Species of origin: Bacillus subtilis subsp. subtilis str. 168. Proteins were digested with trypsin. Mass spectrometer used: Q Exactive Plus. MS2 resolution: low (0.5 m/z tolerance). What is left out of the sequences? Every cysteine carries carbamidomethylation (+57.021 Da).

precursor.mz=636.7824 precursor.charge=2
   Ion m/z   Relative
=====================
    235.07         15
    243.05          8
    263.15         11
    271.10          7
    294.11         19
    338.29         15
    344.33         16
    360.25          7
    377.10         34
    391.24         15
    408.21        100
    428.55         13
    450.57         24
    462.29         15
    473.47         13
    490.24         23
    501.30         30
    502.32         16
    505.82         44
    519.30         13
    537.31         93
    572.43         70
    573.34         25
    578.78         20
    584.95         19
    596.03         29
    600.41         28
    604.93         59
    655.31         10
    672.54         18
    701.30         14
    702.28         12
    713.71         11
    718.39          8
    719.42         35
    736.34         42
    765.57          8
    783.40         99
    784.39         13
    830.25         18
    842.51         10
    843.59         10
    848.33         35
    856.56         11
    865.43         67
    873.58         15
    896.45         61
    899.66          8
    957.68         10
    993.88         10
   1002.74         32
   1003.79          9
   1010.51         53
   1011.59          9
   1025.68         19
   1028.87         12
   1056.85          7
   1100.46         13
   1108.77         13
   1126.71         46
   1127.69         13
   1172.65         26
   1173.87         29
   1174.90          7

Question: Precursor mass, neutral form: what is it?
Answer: Applying (m/z − 1.00728) × 2 yields 1271.550 Da.

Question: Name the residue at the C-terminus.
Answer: That is lysine (K).

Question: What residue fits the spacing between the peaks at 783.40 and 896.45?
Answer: Delta = 113.05; match: leucine or isoleucine (L/I) (residue mass 113.08).

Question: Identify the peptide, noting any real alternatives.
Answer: DFNLM(+15.99)VENM(+15.99)K
Confidence: confident

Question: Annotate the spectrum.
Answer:
y2+ +M(+15.99)K 294.11
y3+ +N 408.21
y4+ +E 537.31
y6+ +M(+15.99)V 783.40
y7+ +L 896.45
y8+ +N 1010.51
y8++ 505.82
b2+ +DF 263.15
b3+ +N 377.10
b4+ +L 490.24
b6+ +M(+15.99)V 736.34
b7+ +E 865.43
b3-NH3+ 360.25
b6-H2O+ 718.39
b7-NH3+ 848.33
a2+ 235.07
a4+ 462.29
y6+ isotope 784.39
y8+ isotope 1011.59

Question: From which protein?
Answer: Methyl-accepting chemotaxis protein McpC (mcpC, P54576), residues 337 to 346.

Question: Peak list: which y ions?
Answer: y2, y3, y4, y6, y7 and y8.